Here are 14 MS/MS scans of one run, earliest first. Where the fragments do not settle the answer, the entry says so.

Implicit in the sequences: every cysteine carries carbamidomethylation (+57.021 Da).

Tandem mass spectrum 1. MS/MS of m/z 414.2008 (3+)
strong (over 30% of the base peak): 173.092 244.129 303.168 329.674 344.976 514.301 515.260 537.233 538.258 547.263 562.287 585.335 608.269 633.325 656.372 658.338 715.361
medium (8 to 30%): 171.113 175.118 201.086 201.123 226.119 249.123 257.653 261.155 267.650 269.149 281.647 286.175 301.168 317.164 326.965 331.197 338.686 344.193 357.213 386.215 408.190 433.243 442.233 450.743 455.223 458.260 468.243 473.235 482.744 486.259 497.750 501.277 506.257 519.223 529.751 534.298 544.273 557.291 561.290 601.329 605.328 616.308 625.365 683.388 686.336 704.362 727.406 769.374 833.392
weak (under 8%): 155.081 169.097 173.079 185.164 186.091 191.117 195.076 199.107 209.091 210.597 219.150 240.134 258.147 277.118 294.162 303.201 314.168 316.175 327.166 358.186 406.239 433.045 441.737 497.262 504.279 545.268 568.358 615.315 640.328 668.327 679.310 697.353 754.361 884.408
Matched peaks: nothing assigned
Proposed peptide: unidentified
A peptide near this m/z would explain some peaks: TAAAPIER [z=2] - b2 173.092, y1 175.118, b3 244.129, y4 514.301, y5 585.335, y6 656.372, y7 727.406

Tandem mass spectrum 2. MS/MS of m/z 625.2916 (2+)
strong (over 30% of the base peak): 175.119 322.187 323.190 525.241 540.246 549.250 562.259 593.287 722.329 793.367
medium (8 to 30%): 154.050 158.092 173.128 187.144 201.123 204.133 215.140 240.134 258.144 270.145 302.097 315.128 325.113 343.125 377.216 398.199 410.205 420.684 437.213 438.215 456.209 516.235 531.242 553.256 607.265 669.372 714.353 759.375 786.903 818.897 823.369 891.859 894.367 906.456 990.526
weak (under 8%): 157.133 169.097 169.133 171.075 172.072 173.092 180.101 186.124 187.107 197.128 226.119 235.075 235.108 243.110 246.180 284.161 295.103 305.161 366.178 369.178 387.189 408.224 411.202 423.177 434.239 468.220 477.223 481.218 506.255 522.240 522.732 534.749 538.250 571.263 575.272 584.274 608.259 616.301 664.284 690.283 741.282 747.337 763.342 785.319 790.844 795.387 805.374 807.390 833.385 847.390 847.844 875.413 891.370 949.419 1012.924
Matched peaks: nothing assigned
Proposed peptide: none found

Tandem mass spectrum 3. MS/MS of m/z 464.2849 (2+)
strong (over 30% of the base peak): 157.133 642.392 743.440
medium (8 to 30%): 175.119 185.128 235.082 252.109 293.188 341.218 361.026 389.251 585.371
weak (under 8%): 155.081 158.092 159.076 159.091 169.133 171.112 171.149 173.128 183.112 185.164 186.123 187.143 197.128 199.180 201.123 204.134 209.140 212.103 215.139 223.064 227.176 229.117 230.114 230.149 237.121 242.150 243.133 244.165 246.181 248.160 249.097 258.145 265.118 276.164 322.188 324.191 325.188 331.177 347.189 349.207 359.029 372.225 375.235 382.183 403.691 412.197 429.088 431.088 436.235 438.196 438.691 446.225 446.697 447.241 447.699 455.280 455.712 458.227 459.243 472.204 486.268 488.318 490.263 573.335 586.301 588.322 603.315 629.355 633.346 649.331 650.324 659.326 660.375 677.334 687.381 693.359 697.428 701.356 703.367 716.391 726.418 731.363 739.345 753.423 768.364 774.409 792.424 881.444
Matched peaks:
m/z 175.119: y1
m/z 276.164: y2
m/z 389.251: y3
m/z 488.318: y4
m/z 585.371: y5
m/z 293.188: y5 2+
m/z 642.392: y6
m/z 743.440: y7
m/z 372.225: y7 2+
m/z 185.128: b2
m/z 158.092: y1-NH3
m/z 726.418: y7-NH3
m/z 325.188: b4-H2O
m/z 157.133: a2
m/z 455.280: prec-H2O 2+
m/z 155.081: GP internal
m/z 159.076: TG internal
m/z 169.133: PV-CO internal
m/z 187.143: IT-CO internal
m/z 197.128: PV internal
m/z 215.139: IT internal
Proposed peptide: AITGPVITR [0.99]
Elemental formula: C41H74N12O12
Precursor error: +0.4 ppm
Bonds covered: 7 of 8

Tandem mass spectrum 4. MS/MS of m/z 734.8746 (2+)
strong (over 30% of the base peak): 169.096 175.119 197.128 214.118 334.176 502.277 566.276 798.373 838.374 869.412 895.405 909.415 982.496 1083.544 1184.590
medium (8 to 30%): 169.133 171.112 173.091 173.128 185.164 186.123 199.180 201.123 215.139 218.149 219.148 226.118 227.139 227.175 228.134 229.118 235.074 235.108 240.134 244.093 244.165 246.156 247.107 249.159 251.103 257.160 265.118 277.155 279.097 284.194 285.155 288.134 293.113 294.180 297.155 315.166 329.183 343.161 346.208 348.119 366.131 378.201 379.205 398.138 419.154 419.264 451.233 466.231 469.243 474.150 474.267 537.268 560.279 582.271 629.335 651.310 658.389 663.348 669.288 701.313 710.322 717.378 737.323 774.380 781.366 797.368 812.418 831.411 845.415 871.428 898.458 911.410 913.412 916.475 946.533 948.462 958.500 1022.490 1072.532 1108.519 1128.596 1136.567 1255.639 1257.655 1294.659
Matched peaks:
m/z 175.119: y1
m/z 246.156: y2
m/z 737.323: y7
m/z 838.374: y8
m/z 909.415: y9
m/z 1022.490: y10
m/z 277.155: b2
m/z 334.176: b3
m/z 1294.659: b13
m/z 774.380: y8-CH4SO
m/z 845.415: y9-CH4SO
m/z 958.500: y10-CH4SO
m/z 1128.596: y12-CH4SO
m/z 249.159: a2
Proposed peptide: YLGLLATGM[+15.9949]TADAR [0.80]

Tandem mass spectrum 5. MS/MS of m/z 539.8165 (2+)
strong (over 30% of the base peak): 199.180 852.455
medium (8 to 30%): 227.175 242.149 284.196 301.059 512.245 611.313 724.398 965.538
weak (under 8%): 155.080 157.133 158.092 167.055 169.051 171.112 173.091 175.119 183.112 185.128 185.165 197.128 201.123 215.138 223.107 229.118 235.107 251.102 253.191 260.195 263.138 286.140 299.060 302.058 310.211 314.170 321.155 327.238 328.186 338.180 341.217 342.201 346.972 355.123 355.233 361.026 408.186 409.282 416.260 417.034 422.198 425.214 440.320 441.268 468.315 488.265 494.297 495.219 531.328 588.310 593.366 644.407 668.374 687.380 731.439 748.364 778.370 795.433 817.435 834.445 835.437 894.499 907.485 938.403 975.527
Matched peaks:
m/z 175.119: y1
m/z 338.180: y2
m/z 425.214: y3
m/z 795.433: y7
m/z 894.499: y8
m/z 965.538: y9
m/z 185.128: b2
m/z 284.196: b3
m/z 158.092: y1-NH3
m/z 321.155: y2-NH3
m/z 408.186: y3-NH3
m/z 157.133: a2
Proposed peptide: LAVVASLSYR [0.40]; or LAVAVSLSYR [0.35]
The order of two neighbouring residues is in doubt.

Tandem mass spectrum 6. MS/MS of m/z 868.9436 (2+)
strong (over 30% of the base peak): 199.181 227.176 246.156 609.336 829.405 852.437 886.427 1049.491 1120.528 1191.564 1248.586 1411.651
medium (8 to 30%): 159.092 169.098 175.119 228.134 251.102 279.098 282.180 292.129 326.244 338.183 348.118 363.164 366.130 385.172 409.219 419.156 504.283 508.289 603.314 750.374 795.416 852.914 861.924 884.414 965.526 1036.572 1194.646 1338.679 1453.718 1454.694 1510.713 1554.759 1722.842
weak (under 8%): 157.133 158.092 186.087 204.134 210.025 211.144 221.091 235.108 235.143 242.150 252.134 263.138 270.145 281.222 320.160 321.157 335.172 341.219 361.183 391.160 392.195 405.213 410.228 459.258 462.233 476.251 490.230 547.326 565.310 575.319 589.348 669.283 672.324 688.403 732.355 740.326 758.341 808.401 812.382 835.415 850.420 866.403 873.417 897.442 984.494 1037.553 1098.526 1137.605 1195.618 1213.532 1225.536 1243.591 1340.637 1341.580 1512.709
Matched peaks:
m/z 175.119: y1
m/z 246.156: y2
m/z 361.183: y3
m/z 490.230: y4
m/z 603.314: y5
m/z 732.355: y6
m/z 829.405: y7
m/z 886.427: y8
m/z 1049.491: y9
m/z 1120.528: y10
m/z 1191.564: y11
m/z 1248.586: y12
m/z 1411.651: y13
m/z 1510.713: y14
m/z 227.176: b2
m/z 326.244: b3
m/z 688.403: b7
m/z 158.092: y1-NH3
m/z 812.382: y7-NH3
m/z 199.181: a2
m/z 221.091: YG internal
m/z 235.108: AY internal
m/z 235.143: VY-CO internal
m/z 263.138: VY internal
m/z 292.129: YGA internal
m/z 320.160: VYG internal
m/z 363.164: YGAA internal
Proposed peptide: ILVYGAAYGPELEDAR [0.99]
Elemental formula: C79H121N19O25
Precursor error: -3.1 ppm
Bonds covered: 14 of 15

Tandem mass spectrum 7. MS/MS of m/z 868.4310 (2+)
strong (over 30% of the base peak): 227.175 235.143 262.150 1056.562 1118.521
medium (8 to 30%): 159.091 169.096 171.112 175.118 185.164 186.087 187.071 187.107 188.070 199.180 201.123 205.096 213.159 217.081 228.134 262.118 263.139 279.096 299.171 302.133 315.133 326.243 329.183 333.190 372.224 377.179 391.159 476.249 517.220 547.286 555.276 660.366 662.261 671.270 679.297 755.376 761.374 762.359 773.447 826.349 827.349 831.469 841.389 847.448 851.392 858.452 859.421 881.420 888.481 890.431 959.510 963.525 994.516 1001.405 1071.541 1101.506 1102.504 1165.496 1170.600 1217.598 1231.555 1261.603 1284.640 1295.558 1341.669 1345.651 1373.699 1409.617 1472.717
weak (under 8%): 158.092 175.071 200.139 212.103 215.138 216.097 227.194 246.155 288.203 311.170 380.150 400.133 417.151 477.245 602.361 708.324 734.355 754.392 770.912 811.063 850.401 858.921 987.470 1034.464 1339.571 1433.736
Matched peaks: nothing assigned
Proposed peptide: not identified

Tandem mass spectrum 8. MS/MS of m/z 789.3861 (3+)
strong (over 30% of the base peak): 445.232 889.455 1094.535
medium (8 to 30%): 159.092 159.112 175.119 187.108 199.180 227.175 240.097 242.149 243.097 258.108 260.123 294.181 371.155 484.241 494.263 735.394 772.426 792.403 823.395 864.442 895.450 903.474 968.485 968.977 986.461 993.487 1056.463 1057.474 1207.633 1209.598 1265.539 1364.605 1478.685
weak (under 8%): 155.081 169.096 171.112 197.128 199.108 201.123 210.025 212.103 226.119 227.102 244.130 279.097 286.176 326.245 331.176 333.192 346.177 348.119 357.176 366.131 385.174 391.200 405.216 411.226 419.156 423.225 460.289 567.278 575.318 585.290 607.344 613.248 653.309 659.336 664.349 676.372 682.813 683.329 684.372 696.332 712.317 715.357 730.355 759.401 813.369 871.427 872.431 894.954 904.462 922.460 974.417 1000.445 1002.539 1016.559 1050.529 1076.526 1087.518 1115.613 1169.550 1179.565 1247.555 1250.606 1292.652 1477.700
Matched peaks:
m/z 175.119: y1
m/z 664.349: y6
m/z 735.394: y7
m/z 792.403: y8
m/z 889.455: y9
m/z 445.232: y9 2+
m/z 1002.539: y10
m/z 659.336: y13 2+
m/z 244.130: b2
m/z 391.200: b3
m/z 730.355: b7
m/z 1265.539: b12
m/z 1364.605: b13
m/z 682.813: b13 2+
m/z 1477.700: b14
m/z 872.431: y9-NH3
m/z 226.119: b2-H2O
m/z 227.102: b2-NH3
m/z 1247.555: b12-H2O
m/z 993.487: b20-H2O 2+
m/z 1087.518: b22-H2O 2+
m/z 260.123: ATS internal
Proposed peptide: DKFPGANDFGSEVIPGATSLGMR [0.99]
Elemental formula: C103H160N28O34S
Precursor error: -0.3 ppm
Bonds covered: 11 of 22

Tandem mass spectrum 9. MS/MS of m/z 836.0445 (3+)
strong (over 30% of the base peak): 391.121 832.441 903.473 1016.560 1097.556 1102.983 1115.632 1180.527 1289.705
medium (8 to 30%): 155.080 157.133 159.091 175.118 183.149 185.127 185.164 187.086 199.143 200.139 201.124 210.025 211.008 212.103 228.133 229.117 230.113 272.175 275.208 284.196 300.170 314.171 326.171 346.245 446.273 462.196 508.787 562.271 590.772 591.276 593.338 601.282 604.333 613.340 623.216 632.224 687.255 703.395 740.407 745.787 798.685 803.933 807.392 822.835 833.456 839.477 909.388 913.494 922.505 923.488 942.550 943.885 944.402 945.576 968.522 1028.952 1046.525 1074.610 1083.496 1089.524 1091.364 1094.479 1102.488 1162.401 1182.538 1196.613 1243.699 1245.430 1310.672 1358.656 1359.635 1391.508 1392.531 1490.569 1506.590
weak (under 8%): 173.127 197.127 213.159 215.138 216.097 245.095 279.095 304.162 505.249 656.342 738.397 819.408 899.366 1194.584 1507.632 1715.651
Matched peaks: nothing assigned
Proposed peptide: unidentified

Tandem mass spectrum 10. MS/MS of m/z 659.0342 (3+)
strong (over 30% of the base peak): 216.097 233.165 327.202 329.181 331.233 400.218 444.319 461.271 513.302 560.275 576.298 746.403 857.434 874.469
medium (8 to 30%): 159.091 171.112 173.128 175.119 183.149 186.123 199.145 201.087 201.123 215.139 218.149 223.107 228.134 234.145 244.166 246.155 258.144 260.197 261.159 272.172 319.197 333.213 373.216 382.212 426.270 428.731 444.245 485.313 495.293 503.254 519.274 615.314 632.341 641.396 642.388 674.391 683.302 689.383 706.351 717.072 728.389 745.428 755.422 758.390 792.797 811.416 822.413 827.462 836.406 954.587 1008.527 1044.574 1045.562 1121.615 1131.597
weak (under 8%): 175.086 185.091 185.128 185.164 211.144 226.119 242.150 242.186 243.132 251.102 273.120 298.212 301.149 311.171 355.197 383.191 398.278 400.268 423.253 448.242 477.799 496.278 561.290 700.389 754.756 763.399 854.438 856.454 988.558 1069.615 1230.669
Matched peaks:
m/z 218.149: y2
m/z 319.197: y3
m/z 448.242: y4
m/z 519.274: y5
m/z 576.298: y6
m/z 689.383: y7
m/z 746.403: y8
m/z 874.469: y9
m/z 1044.574: y11
m/z 1131.597: y12
m/z 1230.669: y13
m/z 261.159: b2
m/z 632.341: b6
m/z 745.428: b7
m/z 988.558: b10
m/z 201.123: y2-NH3
m/z 856.454: y9-H2O
m/z 857.434: y9-NH3
m/z 428.731: y9-H2O 2+
m/z 615.314: b6-NH3
m/z 728.389: b7-NH3
m/z 827.462: b8-NH3
m/z 233.165: a2
m/z 228.134: GLG internal
m/z 242.150: LGA internal
m/z 258.144: SGI internal
m/z 273.120: ASN internal
m/z 301.149: SNV internal
m/z 327.202: NVL internal
m/z 426.270: NVLV internal
Proposed peptide: LFASNVLVSGIQGLGAETAK [0.99]
Elemental formula: C88H147N23O28
Precursor error: +1.1 ppm
Bonds covered: 14 of 19

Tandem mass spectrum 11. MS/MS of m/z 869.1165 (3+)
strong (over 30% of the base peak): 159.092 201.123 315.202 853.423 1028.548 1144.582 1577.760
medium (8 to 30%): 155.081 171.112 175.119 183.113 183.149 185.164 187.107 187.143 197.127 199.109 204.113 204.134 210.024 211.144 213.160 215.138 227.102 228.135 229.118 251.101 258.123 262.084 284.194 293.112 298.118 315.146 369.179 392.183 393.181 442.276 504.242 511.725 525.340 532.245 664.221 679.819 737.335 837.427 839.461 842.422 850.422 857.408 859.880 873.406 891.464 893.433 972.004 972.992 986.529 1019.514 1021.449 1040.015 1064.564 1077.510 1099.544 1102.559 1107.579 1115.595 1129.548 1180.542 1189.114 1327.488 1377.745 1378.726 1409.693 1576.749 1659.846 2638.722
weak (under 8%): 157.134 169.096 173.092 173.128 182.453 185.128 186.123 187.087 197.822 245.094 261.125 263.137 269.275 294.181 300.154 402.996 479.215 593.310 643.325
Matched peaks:
m/z 315.202: y3
m/z 525.340: y5
m/z 1377.745: y13
m/z 972.004: y19 2+
m/z 1028.548: y20 2+
m/z 1107.579: y22 2+
m/z 1189.114: y23 2+
m/z 229.118: b2
m/z 392.183: b3
m/z 479.215: b4
m/z 1577.760: b15
m/z 532.245: b5-H2O
m/z 201.123: a2
m/z 300.154: PTT internal
Proposed peptide: DIYSALNAVSGHYVSFGPTTPIPAK [0.90]
Elemental formula: C120H181N29O36
Precursor error: +2.0 ppm
Bonds covered: 9 of 24

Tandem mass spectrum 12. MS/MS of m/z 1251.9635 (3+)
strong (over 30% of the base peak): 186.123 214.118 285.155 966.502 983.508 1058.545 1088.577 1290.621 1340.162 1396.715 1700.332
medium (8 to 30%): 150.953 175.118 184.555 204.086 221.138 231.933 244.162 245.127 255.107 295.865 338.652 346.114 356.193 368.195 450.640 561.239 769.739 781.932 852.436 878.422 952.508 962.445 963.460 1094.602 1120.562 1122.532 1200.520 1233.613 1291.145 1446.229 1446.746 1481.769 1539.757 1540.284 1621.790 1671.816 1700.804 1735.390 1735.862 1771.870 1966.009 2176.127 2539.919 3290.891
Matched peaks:
m/z 175.118: y1
m/z 966.502: y8
m/z 1094.602: y9
m/z 1966.009: y17
m/z 983.508: y17 2+
m/z 2176.127: y19
m/z 1088.577: y19 2+
m/z 1290.621: y23 2+
m/z 1340.162: y24 2+
m/z 1396.715: y25 2+
m/z 1446.229: y26 2+
m/z 1481.769: y27 2+
m/z 1735.390: y32 2+
m/z 214.118: b2
m/z 285.155: b3
m/z 356.193: b4
m/z 962.445: b10
m/z 852.436: y7-NH3
m/z 1771.870: b18-NH3
m/z 186.123: a2
m/z 245.127: PF internal
Proposed peptide: NVAAGTYDAVIVDSSDPIGPAQELFEKPFFESIAR [0.90]
Elemental formula: C170H257N41O55
Precursor error: +3.0 ppm
Bonds covered: 13 of 34

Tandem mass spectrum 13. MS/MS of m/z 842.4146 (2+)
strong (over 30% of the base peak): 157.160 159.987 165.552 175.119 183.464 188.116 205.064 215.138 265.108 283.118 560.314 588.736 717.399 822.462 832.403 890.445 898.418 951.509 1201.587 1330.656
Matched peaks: nothing assigned
Proposed peptide: no reliable match

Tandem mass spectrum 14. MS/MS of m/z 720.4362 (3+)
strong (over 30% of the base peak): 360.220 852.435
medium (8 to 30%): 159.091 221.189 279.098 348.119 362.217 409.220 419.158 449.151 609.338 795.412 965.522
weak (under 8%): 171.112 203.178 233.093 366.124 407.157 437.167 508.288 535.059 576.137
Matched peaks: nothing assigned
Proposed peptide: none found

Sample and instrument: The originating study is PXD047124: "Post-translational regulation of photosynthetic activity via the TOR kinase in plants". Species sampled: Nicotiana benthamiana. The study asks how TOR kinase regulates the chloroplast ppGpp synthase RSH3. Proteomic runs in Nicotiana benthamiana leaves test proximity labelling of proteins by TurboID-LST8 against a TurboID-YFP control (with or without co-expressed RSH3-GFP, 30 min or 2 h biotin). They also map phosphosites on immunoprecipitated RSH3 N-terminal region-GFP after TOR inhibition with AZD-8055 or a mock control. Sample details: material: leaf; treatment: biotin labelling; time: 2 h; extract: streptavidin enrichment of biotinylated proteins. The proteins underwent trypsin digestion. Acquisition details: instrument Q Exactive, fragmentation HCD.